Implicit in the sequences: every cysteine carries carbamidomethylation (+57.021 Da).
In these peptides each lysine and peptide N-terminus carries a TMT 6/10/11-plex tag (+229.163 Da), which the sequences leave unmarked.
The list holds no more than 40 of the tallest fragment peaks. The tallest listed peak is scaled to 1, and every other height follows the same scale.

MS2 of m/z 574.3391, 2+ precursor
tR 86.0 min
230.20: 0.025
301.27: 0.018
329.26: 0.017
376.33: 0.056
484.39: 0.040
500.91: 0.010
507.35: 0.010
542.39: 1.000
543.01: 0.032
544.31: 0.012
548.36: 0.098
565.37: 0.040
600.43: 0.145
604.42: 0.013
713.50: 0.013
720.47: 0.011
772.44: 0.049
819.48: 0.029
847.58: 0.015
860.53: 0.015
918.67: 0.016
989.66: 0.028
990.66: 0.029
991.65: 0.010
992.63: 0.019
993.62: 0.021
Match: VVGDLM[Oxidation]LR
Probability: 99%
Formula: C47[13C]4H91N12[15N]O14S
Calculated mass: 1146.6634 Da
Bond coverage: 4 of 7
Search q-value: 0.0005
Protein match: FHF complex subunit HOOK interacting protein 2A (FHIP2A, Q5W0V3)
Taxon: Homo sapiens
Order taken from the database: V2-D4, L7-R8
Assignments: a1 at 301.27 | b1 at 329.26 | y4 at 548.36 | precursor-H2O 2+ at 565.37 | b4 at 600.43 | b5 at 713.50 | y7 at 819.48 | b6 at 860.53

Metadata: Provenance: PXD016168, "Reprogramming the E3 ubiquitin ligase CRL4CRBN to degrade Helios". Source organism: Homo sapiens. Conditions of this sample: run type: fraction series; strain: Jurkat; material: cells; health: T-cell acute lymphoblastic leukemia cell line; time: 4 hours; tmt channels: vehicle (DMSO) x3, ALV1 1 µM, ALV2 1 µM; fraction: 14. Cleavage enzyme: trypsin. How were the spectra acquired? On Orbitrap Fusion Lumos, using CID. The fragment scans are low resolution (about ±0.5 m/z).